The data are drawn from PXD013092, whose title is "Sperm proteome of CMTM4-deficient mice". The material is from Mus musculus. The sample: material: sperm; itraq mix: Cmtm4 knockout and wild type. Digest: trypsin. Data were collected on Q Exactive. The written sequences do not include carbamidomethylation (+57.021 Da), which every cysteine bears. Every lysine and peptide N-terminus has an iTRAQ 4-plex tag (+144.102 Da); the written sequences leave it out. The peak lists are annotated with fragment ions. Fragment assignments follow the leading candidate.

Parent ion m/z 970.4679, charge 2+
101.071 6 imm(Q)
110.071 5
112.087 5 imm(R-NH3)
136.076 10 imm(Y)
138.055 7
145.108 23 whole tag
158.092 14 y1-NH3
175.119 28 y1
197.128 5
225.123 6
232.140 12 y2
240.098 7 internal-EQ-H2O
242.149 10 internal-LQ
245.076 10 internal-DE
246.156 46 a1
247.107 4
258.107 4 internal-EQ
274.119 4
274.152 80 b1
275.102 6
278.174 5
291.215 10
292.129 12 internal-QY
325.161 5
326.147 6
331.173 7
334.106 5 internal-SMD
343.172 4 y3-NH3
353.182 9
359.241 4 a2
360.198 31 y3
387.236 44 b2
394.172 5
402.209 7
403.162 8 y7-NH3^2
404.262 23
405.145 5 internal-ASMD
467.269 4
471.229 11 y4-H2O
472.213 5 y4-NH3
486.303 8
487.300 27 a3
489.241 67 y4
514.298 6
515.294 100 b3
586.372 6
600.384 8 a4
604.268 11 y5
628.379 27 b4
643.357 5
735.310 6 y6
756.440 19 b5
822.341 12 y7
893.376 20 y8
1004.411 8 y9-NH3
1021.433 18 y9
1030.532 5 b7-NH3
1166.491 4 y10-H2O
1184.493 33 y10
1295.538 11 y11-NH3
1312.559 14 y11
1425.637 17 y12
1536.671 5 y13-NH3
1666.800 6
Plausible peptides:
1. ELQLQYQASMDEQGR [99%]
PTMs: only the fixed ones; Chemical formula: C78[13C]3H130N23[15N]O29S; Bonds covered: 14 of 14; Protein: Coiled-coil domain-containing protein 136 (Ccdc136, Q3TVA9); Organism: Mus musculus; Observed mass: 1938.921 Da; Order not shown by the fragments: none